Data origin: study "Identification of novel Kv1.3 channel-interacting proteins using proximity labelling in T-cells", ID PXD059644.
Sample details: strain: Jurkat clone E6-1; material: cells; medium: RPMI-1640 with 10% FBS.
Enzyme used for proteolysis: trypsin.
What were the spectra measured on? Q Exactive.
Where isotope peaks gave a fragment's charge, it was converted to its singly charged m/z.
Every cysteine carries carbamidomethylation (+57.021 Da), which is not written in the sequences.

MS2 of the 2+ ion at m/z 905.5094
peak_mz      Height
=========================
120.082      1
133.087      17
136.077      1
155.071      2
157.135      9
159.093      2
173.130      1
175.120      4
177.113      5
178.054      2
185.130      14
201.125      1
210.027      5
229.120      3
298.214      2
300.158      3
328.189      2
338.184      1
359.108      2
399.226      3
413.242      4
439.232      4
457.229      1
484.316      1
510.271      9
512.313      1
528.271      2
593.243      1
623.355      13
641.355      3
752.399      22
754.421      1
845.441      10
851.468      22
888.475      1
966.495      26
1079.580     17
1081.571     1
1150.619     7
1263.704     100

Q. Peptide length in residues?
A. Its length is 16 residues.

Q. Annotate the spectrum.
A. 175.120 [y1 +R]; 338.184 [y2 +Y]; 439.232 [y3 +T]; 510.271 [y4 +A]; 623.355 [y5 +I]; 752.399 [y6 +E]; 851.468 [y7 +V]; 966.495 [y8 +D]; 1079.580 [y9 +L]; 328.189 [int LDV]; 413.242 [int VEIA]; 457.229 [int LDVE]; 136.077 [imm. Y]

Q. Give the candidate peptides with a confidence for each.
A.
  LTSTKLSLDVEIATYR [strong, 90%]